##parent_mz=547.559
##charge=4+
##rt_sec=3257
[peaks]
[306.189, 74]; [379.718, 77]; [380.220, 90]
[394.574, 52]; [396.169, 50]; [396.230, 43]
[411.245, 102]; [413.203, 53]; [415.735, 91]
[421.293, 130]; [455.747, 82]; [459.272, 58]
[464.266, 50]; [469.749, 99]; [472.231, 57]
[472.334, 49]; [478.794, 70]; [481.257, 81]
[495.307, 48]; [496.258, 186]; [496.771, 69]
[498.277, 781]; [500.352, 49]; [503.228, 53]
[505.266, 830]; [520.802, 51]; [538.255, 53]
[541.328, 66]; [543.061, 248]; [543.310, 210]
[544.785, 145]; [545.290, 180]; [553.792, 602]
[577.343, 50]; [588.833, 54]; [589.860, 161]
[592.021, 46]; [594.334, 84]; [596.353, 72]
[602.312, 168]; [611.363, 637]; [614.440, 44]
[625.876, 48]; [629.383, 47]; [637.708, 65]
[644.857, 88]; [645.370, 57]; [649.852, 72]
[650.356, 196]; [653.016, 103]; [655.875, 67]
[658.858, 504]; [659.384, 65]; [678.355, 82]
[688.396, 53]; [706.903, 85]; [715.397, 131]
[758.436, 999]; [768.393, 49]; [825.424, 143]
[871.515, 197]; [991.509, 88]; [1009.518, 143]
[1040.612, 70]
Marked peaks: {"411.245": "y(3)+", "498.277": "y(4)+", "611.363": "y(5)+", "306.189": "y(5)++", "758.436": "y(6)+", "379.718": "y(6)++", "871.515": "y(7)+", "541.328": "y(9)++", "589.860": "y(10)++", "592.021": "y(16)+++", "637.708": "y(17)+++", "413.203": "b(7)++", "469.749": "b(8)++", "1009.518": "b(9)+", "505.266": "b(9)++", "553.792": "b(10)++", "602.312": "b(11)++", "658.858": "b(12)++", "715.397": "b(13)++", "481.257": "y(4)-NH3+", "594.334": "y(5)-NH3+", "396.169": "b(3)-H2O+", "991.509": "b(9)-H2O+", "496.258": "b(9)-H2O++", "544.785": "b(10)-H2O++", "649.852": "b(12)-H2O++", "650.356": "b(12)-NH3++", "543.061": "parent-H2O++++", "543.310": "parent-NH3++++", "545.290": "b(10)-H2O++ M+1"}
First choice: EFHSRPALAPPLIFISHVR
Certainty: 0.99
Modified residues: none
Molecular formula: C103H159N29O24
Cleavages seen: 12 of 18
Protein match: Transient receptor potential cation channel subfamily M member 4 (TRPM4, A0AAA9TX06)
Protein's organism: Bos taurus
Residues whose order the peaks leave open: E1-F2, S4-A7, H17-R19

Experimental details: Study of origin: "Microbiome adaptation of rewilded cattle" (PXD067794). The biological source of the sample is Bos taurus. Sample conditions: material: feces; setting: rewilded free-ranging herd, forest and coastal foraging; extract: microbial cell protein, in-gel tryptic digest. Proteolytic enzyme: trypsin. Tandem mass spectra were obtained on timsTOF Pro.